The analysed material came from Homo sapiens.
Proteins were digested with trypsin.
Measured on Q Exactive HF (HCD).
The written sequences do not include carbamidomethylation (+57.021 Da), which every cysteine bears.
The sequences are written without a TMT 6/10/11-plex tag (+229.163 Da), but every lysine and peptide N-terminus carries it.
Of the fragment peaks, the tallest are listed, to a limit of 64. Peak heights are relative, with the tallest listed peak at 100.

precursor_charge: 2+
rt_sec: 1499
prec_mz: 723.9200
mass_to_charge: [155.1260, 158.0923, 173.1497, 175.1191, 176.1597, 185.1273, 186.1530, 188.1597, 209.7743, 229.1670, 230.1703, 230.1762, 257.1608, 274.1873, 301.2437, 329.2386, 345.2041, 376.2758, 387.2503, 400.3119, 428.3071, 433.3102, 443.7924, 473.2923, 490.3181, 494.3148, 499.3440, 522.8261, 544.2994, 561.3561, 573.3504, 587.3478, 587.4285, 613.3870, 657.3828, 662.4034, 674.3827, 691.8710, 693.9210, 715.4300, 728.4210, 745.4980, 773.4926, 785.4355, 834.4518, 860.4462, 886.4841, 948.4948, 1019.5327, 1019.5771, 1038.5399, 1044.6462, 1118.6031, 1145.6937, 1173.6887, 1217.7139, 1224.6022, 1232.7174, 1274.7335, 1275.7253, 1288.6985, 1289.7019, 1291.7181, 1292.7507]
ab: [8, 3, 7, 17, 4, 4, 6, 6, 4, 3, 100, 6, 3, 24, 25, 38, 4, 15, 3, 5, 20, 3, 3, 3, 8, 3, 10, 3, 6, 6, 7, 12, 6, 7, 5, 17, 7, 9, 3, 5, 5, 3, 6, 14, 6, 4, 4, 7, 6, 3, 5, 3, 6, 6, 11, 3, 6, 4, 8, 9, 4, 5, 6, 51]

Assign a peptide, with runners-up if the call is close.
VVANGDTANK - firm

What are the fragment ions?
intact tag: 230.1703
a1: 301.2437
b1: 329.2386
y1: 376.2758
a2: 400.3119
b2: 428.3071
y2-NH3: 473.2923
y2: 490.3181
b3: 499.3440
y3: 561.3561
b4: 613.3870
y4: 662.4034
b6: 785.4355
y6: 834.4518
b7: 886.4841
y7: 948.4948
y8: 1019.5327
y9: 1118.6031
Probably co-isolated: KGEITGEVR, 2+, precursor 723.94. Ions: y1 175.1191, y2 274.1873, y6 674.3827, b3 773.4926, y8 860.4462, b6 1044.6462, b7 1173.6887